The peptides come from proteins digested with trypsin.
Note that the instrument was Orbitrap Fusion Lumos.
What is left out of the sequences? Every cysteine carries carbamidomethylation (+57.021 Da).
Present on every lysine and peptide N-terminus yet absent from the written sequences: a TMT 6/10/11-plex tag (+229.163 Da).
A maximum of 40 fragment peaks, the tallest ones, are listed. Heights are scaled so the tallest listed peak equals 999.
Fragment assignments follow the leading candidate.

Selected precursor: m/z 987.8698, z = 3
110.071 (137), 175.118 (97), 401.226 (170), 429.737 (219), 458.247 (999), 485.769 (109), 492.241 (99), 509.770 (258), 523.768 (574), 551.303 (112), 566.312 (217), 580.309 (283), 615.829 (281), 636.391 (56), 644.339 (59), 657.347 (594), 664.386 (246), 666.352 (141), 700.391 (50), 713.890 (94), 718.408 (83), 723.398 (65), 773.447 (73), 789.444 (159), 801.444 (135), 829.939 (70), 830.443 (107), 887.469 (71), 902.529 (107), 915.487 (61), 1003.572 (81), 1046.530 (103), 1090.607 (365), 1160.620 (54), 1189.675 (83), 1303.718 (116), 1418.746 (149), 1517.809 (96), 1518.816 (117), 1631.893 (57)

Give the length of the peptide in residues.
Its length is 26 residues.

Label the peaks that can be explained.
{"y1": 175.118, "y4": 492.241, "y6": 718.408, "y7": 789.444, "y8": 902.529, "y9": 1003.572, "y10": 1090.607, "y11": 1189.675, "y12": 1303.718, "y13": 1418.746, "y14": 1517.809, "b3": 551.303, "b4": 664.386, "b5": 801.444, "b5(2+)": 401.226, "b6(2+)": 429.737, "b7": 915.487, "b7(2+)": 458.247, "b8": 1046.530, "b8(2+)": 523.768, "b9(2+)": 580.309, "b10(2+)": 615.829, "b11(2+)": 666.352, "b14(2+)": 829.939, "y6-H2O": 700.391, "b11-H2O(2+)": 657.347, "b12-H2O(2+)": 713.890, "a4": 636.391, "a5": 773.447, "H immonium": 110.071, "b14(2+)+i": 830.443, "y14+i": 1518.816}

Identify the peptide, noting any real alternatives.
YGTLHGGMIATLVDNVSTLALISTER
Confidence: very high
Competing matches: none